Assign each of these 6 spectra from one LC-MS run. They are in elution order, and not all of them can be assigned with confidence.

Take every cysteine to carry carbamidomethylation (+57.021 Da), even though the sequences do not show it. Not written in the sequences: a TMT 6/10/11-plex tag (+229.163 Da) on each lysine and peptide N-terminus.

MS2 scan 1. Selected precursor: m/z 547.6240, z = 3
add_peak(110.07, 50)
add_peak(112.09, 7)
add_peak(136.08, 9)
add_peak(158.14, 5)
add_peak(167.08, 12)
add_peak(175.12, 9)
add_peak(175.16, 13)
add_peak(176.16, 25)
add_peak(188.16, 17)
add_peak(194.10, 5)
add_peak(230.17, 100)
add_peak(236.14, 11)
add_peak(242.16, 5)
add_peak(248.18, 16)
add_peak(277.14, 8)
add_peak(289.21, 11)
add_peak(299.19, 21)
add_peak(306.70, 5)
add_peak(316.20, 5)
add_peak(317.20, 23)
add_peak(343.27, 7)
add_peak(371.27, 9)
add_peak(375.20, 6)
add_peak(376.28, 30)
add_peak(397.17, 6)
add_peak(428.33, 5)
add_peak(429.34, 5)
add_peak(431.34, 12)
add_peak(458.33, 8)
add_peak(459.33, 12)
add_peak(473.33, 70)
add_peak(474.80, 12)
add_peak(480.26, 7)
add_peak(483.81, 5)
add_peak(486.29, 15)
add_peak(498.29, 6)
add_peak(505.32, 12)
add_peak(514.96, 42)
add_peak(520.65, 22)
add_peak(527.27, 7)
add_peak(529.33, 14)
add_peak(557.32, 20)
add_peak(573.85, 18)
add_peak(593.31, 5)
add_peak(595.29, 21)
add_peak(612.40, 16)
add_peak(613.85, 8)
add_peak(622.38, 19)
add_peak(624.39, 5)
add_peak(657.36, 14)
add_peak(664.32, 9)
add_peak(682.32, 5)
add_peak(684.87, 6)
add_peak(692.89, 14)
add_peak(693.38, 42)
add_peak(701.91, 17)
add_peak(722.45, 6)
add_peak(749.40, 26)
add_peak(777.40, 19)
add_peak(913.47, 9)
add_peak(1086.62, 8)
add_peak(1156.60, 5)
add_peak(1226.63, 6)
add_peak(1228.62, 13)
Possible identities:
1) SYDS[+79.9663]LHRPK (confident)
Formula: C64[13C]8H116N17[15N]2O22P | Intensity explained: 45% | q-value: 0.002 | Protein: Protein enabled homolog (ENAH, Q8N8S7) | Protein positions: 528-536
Explained peaks:
mz,ion
376.28,y1 +K
473.33,y2 +P
317.20,b1 +S
480.26,b2 +Y
595.29,b3 +D
612.40,y3-NH3
306.70,y3-NH3++
474.80,y6-H3PO4++
613.85,y8-H3PO4++
664.32,b4-H3PO4
777.40,b5-H3PO4
289.21,a1
514.96,parent-H3PO4+++
110.07,immonium H
112.09,immonium R-NH3
136.08,immonium Y
230.17,cleaved tag

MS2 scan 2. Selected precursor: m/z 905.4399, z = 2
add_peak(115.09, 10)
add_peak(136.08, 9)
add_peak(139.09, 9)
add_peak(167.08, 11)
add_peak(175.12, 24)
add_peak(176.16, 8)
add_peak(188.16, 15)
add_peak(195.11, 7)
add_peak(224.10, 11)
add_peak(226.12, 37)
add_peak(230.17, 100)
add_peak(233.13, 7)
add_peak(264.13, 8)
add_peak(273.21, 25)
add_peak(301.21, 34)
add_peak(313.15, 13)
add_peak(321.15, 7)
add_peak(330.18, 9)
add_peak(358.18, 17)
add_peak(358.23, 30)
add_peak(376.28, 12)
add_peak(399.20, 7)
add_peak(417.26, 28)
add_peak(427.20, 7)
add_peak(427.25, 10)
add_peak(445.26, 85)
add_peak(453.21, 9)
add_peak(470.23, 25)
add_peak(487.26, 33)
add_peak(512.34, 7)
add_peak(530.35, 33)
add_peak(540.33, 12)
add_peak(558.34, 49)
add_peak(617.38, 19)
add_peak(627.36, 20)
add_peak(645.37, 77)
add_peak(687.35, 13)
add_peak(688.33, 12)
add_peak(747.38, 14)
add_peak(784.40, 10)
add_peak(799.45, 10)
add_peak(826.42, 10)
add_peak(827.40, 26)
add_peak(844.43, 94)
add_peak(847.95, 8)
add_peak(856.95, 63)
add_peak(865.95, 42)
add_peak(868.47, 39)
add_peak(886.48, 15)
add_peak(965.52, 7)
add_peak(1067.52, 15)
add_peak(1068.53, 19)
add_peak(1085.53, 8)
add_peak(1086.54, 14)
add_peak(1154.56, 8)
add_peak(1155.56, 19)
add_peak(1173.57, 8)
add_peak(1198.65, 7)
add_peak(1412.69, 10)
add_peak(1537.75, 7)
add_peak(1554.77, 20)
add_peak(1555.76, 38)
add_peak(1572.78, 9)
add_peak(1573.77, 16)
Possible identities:
1) AGSISPGS[+79.9663]PPYPQSR (confident)
Formula: C73[13C]4H122N20[15N]O27P | Intensity explained: 67% | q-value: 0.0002 | Protein: Tensin-2 (TNS2, Q63HR2) | Protein positions: 828-842
Explained peaks:
mz,ion
175.12,y1 +R
487.26,y4 +PQS
747.38,y6 +PY
844.43,y7 +P
301.21,b1 +A
358.23,b2 +G
445.26,b3 +S
558.34,b4 +I
645.37,b5 +S
799.45,b7 +PG
470.23,y4-NH3
826.42,y7-H2O
827.40,y7-NH3
1067.52,y10-H3PO4
1154.56,y11-H3PO4
427.25,b3-H2O
540.33,b4-H2O
627.36,b5-H2O
868.47,b8-H3PO4
965.52,b9-H3PO4
273.21,a1
417.26,a3
530.35,a4
617.38,a5
195.11,int PP
226.12,int PQ
313.15,int PQS
358.18,int PPY
136.08,immonium Y
230.17,cleaved tag
1068.53,y10-H3PO4 isotope

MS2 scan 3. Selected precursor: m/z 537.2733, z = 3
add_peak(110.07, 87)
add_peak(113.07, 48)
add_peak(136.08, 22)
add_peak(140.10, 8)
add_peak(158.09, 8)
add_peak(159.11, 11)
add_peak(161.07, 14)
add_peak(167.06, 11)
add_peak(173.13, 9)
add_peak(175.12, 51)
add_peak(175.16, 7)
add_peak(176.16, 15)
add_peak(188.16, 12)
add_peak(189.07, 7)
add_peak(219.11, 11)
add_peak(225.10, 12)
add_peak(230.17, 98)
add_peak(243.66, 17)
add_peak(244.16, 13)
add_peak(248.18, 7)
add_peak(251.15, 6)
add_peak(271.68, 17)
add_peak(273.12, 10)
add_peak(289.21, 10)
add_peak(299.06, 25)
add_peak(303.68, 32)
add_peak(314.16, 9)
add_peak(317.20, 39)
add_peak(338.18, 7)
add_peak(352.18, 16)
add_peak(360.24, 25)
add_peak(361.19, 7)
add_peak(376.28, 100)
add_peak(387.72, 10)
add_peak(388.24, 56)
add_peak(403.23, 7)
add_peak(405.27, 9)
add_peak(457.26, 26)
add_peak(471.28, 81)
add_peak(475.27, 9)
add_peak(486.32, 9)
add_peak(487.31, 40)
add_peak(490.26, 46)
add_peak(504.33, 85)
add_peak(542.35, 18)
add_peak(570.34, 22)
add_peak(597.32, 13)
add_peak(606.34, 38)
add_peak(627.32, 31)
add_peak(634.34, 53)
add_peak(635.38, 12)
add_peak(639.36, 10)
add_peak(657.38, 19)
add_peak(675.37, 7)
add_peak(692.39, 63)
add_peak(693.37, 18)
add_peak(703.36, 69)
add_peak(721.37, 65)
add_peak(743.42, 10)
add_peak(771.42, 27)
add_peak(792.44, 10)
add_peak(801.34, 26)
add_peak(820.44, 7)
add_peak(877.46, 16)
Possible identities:
1) SAT[+79.9663]YSVGMQK (confident)
Formula: C61[13C]8H115N14[15N]2O23PS | Intensity explained: 51%
Explained peaks:
mz,ion
376.28,y1 +K
504.33,y2 +Q
692.39,y4 +GM
317.20,b1 +S
388.24,b2 +A
486.32,y2-H2O
487.31,y2-NH3
244.16,y2-NH3++
675.37,y4-NH3
338.18,y4-NH3++
387.72,y5-NH3++
471.28,b3-H3PO4
634.34,b4-H3PO4
721.37,b5-H3PO4
801.34,b5-H2O
820.44,b6-H3PO4
877.46,b7-H3PO4
289.21,a1
360.24,a2
161.07,int GM-CO
189.07,int GM
136.08,immonium Y
230.17,cleaved tag

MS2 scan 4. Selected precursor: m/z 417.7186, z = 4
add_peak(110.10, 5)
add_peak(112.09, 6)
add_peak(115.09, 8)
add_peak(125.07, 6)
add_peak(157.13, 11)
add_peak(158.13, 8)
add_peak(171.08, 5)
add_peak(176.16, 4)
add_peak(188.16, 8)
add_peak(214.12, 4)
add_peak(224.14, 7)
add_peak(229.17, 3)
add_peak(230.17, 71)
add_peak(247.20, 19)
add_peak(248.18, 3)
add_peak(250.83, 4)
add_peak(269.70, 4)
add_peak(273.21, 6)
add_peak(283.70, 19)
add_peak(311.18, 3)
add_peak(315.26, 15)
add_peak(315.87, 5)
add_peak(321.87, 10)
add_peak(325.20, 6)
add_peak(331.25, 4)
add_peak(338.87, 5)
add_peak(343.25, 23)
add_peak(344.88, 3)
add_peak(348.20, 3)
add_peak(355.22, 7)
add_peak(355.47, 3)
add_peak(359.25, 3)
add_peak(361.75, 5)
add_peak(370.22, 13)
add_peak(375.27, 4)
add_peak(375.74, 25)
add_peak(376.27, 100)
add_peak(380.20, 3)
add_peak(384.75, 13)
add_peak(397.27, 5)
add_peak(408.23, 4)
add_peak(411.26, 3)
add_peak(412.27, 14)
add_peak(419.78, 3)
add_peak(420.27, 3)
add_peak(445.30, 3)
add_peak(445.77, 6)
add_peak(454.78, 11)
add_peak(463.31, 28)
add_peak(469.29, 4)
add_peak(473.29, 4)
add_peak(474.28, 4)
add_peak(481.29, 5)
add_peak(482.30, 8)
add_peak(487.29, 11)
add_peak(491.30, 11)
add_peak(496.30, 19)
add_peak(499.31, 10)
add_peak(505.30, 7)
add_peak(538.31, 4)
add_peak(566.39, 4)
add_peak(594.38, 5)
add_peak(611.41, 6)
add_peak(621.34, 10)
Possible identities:
1) LS[+79.9663]SLRAS[+79.9663]TSK (tentative)
2) LS[+79.9663]SLRAST[+79.9663]SK (doubtful)
3) LSS[+79.9663]LRAS[+79.9663]TSK (doubtful)
4) LSS[+79.9663]LRAST[+79.9663]SK (doubtful)
The fragments leave the site open.
Protein: Small ribosomal subunit protein eS6 (RPS6, P62753) | Protein positions: 234-243
Explained peaks for the leading candidate:
mz,ion
376.27,y1 +K
463.31,y2 +S
343.25,b1 +L
359.25,y1-NH3
445.30,y2-H2O
412.27,b2-H3PO4
499.31,b3-H3PO4
384.75,b5-H3PO4++
420.27,b6-H3PO4++
315.26,a1
112.09,immonium R-NH3
230.17,cleaved tag

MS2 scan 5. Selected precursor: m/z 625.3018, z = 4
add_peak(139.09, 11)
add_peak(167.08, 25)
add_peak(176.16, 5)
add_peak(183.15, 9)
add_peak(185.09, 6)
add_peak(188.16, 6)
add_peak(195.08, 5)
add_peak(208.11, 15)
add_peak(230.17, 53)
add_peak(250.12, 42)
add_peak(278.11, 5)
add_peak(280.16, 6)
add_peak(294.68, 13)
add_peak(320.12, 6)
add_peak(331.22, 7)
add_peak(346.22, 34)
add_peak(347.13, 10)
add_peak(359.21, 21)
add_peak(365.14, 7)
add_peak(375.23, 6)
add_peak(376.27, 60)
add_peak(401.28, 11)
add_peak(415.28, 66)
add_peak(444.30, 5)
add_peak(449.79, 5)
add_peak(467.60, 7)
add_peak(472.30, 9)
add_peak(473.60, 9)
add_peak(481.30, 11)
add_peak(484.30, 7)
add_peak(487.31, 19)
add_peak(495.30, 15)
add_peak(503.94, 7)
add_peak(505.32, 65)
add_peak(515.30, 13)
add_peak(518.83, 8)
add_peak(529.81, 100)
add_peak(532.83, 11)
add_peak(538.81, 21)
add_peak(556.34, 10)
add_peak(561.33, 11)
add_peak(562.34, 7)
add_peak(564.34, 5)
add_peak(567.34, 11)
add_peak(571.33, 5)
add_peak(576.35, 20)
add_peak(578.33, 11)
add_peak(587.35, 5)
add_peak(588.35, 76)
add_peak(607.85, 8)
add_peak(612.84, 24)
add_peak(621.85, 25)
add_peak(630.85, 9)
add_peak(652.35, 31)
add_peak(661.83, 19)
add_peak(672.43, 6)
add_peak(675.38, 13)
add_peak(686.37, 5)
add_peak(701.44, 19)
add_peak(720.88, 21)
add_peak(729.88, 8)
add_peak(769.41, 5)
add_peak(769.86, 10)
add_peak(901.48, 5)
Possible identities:
1) EIKCS[+79.9663]PSES[+79.9663]PLM[+15.9949]EK (fairly confident)
2) EIKCSPS[+79.9663]ES[+79.9663]PLM[+15.9949]EK (doubtful)
3) EIKCS[+79.9663]PS[+79.9663]ESPLM[+15.9949]EK (doubtful)
The fragments leave the site open.
Formula: C92[13C]12H177N20[15N]3O38P2S2 | Intensity explained: 58% | Protein: Sodium-dependent phosphate transporter 1 (SLC20A1, Q8WUM9) | Protein positions: 261-274
Explained peaks for the leading candidate:
mz,ion
376.27,y1 +K
505.32,y2 +E
652.35,y3 +M[+15.9949]
359.21,b1 +E
472.30,b2 +I
415.28,b3++ +K
495.30,b4++ +C
487.31,y2-H2O
588.35,y3-CH4SO
701.44,y4-CH4SO
529.81,b5-H3PO4++
578.33,b6-H3PO4++
621.85,b7-H3PO4++
661.83,b7-H2O++
686.37,b8-H3PO4++
769.86,b9-H3PO4++
331.22,a1
444.30,a2
167.08,int PS-H2O
185.09,int PS
230.17,cleaved tag

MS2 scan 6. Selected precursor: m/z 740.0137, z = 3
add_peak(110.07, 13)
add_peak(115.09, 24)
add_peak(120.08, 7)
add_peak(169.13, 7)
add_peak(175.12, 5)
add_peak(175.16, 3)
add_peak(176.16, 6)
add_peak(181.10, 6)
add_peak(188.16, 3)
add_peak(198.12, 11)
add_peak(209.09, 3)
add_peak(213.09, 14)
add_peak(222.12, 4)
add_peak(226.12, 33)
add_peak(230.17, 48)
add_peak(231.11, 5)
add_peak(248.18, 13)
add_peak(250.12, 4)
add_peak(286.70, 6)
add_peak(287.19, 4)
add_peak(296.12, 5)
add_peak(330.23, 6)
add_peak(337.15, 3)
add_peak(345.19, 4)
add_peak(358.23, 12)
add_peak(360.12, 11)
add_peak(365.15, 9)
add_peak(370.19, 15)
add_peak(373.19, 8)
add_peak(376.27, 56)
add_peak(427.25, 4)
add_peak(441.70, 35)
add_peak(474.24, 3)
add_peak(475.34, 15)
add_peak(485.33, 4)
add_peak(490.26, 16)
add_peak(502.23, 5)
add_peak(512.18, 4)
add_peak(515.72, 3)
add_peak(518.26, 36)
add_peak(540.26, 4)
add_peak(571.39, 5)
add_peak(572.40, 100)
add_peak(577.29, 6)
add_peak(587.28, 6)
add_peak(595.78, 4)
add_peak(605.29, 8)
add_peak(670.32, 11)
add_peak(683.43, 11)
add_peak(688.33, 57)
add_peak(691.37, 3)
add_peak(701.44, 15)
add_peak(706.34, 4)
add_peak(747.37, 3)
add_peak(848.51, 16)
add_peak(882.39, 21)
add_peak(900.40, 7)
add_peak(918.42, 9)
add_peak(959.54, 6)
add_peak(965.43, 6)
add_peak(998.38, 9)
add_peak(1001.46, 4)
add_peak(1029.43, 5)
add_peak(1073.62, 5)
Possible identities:
1) GACST[+79.9663]PDM[+15.9949]PQFEPVK (confident)
Formula: C87[13C]8H151N20[15N]2O32PS2 | Intensity explained: 67% | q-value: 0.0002 | Protein: Band 4.1-like protein 1 (EPB41L1, Q9H4G0) | Protein positions: 682-696
Explained peaks:
mz,ion
376.27,y1 +K
475.34,y2 +V
572.40,y3 +P
286.70,y3++
701.44,y4 +E
848.51,y5 +F
1073.62,y7 +PQ
287.19,b1 +G
358.23,b2 +A
518.26,b3 +C
605.29,b4 +S
998.38,b7 +T[+79.9663]PD
683.43,y4-H2O
959.54,y6-NH3
587.28,b4-H2O
688.33,b5-H3PO4
900.40,b7-H3PO4
330.23,a2
490.26,a3
577.29,a4
198.12,int PQ-CO
213.09,int PD
226.12,int PQ
360.12,int PDM[+15.9949]
373.19,int PQF
502.23,int PQFE
120.08,immonium F
230.17,cleaved tag

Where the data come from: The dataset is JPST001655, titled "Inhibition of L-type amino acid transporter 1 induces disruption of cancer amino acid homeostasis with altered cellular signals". The specimen is from Homo sapiens. Phosphoproteomics of three human biliary tract cancer cell lines treated briefly with the LAT1 inhibitor JPH203 versus untreated controls. Cells were treated for 15 or 30 minutes to find immediate phosphorylation signaling changes. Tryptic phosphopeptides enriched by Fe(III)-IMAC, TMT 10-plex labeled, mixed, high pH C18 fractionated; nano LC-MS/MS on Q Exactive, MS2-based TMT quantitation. Sample conditions: material: biliary tract cancer cells; strain: KKU-100; time: 30 min; extract: Fe(III)-IMAC phosphopeptide enrichment. The protease used was trypsin. The mass spectrometer used for acquisition was Q Exactive.